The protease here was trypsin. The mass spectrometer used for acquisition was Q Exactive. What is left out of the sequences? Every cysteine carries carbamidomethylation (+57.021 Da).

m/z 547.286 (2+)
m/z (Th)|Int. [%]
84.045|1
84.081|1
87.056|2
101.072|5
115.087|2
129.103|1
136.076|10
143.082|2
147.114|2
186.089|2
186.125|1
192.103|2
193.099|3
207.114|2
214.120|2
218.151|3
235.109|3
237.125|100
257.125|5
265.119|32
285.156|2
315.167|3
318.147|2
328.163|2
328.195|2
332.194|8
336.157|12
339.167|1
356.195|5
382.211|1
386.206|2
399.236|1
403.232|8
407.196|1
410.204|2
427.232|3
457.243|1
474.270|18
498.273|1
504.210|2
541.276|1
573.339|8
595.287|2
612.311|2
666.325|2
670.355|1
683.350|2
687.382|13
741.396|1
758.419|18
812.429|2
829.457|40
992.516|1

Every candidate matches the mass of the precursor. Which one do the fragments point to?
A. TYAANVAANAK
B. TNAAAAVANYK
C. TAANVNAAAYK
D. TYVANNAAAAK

A
Per candidate, the matched b and y ions number 13 for A, 3 for B, 3 for C and 5 for D.

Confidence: 99%
Annotation:
- a2, 237.125
- y9, 829.457
- b2, 265.119
- y5, 474.270
- y8, 758.419
- y7, 687.382
- b3, 336.157
- immonium Y, 136.076
- y6, 573.339
- y4, 403.232
- y3, 332.194
- int. AAN, 257.125
- int. AANV, 356.195
- int. YA, 235.109
- y2, 218.151
- y3-NH3, 315.167
- int. ANV, 285.156
- int. AA, 143.082
- y1, 147.114
- int. AN, 186.089
- int. YA-CO, 207.114
- y9-NH3, 812.429
- int. AANA, 328.163
- b5-NH3, 504.210
- y4-NH3, 386.206
- int. AA-CO, 115.087
- immonium N, 87.056
- b3-H2O, 318.147
- int. NV, 214.120
- y1-H2O, 129.103
- y8-NH3, 741.396
- y10, 992.516
- immonium K-NH3, 84.081
- y7-NH3, 670.355
- int. NV-CO, 186.125
- y5-NH3, 457.243
- b4, 407.196